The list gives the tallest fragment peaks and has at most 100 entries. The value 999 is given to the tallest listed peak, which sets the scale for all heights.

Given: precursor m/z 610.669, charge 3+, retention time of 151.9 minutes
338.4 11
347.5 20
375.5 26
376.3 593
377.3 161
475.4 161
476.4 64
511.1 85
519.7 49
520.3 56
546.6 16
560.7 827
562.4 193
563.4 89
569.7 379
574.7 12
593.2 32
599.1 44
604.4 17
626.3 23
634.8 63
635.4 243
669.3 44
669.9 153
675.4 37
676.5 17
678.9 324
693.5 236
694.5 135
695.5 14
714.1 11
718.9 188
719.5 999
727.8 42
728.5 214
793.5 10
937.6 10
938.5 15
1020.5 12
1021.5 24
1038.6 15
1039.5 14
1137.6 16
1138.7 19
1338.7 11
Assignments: 376.3 -> y1 | 475.4 -> y2 | 562.4 -> y3 | 693.5 -> y4 | 347.5 -> y4^2+ | 937.6 -> b7 | 1038.6 -> b8 | 519.7 -> b8^2+ | 1137.6 -> b9 | 569.7 -> b9^2+ | 634.8 -> b10^2+ | 727.8 -> b12^2+ | 675.4 -> y4-H2O | 511.1 -> b8-H2O^2+ | 560.7 -> b9-H2O^2+ | 669.3 -> b11-H2O^2+ | 718.9 -> b12-H2O^2+ | 377.3 -> y1 13C | 476.4 -> y2 13C | 563.4 -> y3 13C | 676.5 -> y4-H2O 13C | 694.5 -> y4 13C
Peptide: [TMT6plex]-AFATMGETVMSVK[TMT6plex]
Confidence in the match: 99%
Modifications: a TMT 6/10/11-plex tag on the N-terminus and a TMT 6/10/11-plex tag on K13 | Molecular formula: C75[13C]8H138N16[15N]2O23S2 | Theoretical neutral mass: 1828.9833 Da | Intensity explained: 60% | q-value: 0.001 | From protein: tRNA selenocysteine 1-associated protein 1 (TRNAU1AP, Q9NX07) | Protein's organism: Homo sapiens | Stretches of unproven order: A1-E7

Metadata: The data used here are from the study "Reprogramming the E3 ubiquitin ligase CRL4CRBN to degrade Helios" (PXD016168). The sample derives from Homo sapiens. Recorded for this sample: run type: fraction series; strain: Jurkat; material: cells; health: T-cell acute lymphoblastic leukemia cell line; time: 4 hours; tmt channels: vehicle (DMSO) x3, ALV1 1 µM, ALV2 1 µM; fraction: 8. Digestion enzyme: trypsin. MS instrument: Orbitrap Fusion Lumos | fragmentation: CID. Fragment tolerance: 0.5 m/z.